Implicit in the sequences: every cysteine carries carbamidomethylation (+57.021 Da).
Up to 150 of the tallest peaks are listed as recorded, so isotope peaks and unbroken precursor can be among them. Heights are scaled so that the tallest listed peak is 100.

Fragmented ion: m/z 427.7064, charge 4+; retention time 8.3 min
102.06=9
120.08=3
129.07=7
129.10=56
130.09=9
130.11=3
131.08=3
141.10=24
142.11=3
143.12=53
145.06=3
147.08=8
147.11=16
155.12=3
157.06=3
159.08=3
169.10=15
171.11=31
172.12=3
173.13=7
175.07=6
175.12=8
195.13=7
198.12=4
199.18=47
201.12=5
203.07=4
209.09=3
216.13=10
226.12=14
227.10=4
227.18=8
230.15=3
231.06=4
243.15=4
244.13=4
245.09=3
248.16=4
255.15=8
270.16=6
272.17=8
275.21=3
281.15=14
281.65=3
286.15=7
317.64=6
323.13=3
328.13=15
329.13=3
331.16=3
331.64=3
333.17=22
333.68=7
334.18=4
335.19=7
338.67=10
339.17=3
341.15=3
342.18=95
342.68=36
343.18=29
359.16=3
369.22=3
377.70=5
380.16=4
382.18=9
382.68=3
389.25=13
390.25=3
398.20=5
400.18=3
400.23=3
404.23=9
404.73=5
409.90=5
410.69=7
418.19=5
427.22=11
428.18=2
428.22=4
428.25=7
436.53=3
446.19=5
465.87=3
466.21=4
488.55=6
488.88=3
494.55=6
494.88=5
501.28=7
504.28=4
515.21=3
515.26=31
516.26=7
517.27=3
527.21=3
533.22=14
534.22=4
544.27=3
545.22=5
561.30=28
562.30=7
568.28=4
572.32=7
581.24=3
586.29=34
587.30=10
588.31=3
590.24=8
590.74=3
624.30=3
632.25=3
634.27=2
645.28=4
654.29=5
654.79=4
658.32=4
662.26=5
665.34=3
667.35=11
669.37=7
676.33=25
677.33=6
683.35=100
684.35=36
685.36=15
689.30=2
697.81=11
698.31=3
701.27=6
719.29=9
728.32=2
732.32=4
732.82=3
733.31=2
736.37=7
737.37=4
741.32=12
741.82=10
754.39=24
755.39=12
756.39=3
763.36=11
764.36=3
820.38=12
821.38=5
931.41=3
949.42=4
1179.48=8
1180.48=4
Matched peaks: 147.11 [y(1)], 275.21 [y(2)], 389.25 [y(3)], 195.13 [y(3)++], 504.28 [y(4)], 561.30 [y(5)], 281.15 [y(5)++], 676.33 [y(6)], 338.67 [y(6)++], 763.36 [y(7)], 382.18 [y(7)++], 820.38 [y(8)], 410.69 [y(8)++], 949.42 [y(9)], 1179.48 [y(11)], 590.24 [y(11)++], 654.29 [y(12)++], 436.53 [y(12)+++], 697.81 [y(13)++], 741.32 [y(14)++], 494.55 [y(14)+++], 227.18 [b(2)], 129.10 [y(1)-H2O], 130.09 [y(1)-NH3], 244.13 [y(4)-NH3++], 544.27 [y(5)-NH3], 658.32 [y(6)-H2O], 931.41 [y(9)-H2O], 466.21 [y(9)-H2O++], 581.24 [y(11)-H2O++], 645.28 [y(12)-H2O++], 689.30 [y(13)-NH3++], 732.32 [y(14)-H2O++], 199.18 [a(2)], 331.16 [int(SKD)], 359.16 [int(KDD)], 418.19 [int(SSKD)], 446.19 [int(SKDD)], 102.06 [E immonium], 130.11 [y(1)-H2O 13C], 281.65 [y(5)++ 13C], 339.17 [y(6)++ 13C], 382.68 [y(7)++ 13C], 390.25 [y(3) 13C], 494.88 [y(14)+++ 13C], 562.30 [y(5) 13C], 590.74 [y(11)++ 13C], 654.79 [y(12)++ 13C], 677.33 [y(6) 13C], 698.31 [y(13)++ 13C], 732.82 [y(14)-H2O++ 13C], 733.31 [y(14)-H2O++ 13C2], 741.82 [y(14)++ 13C], 764.36 [y(7) 13C], 821.38 [y(8) 13C], 1180.48 [y(11) 13C]
Candidates:
- ILSSKDDEGSDGDNKK (prob. 0.99)
Mods: none; Formula: C68H114N20O31; Mass error: +0.4 ppm; Backbone bonds with an ion: 13 of 15; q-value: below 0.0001

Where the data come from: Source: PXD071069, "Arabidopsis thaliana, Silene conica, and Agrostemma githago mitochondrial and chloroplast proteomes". Sample details: organism: Arabidopsis thaliana; strain: Col-0; material: purified chloroplasts from rosette leaves; time: about 9 weeks after sowing; medium: potting mix, short day (10 h light); extract: PreOmics iST lysis, S-trap tryptic digest. Cleaved with trypsin. The spectra come from Q Exactive HF, and fragmentation was by HCD.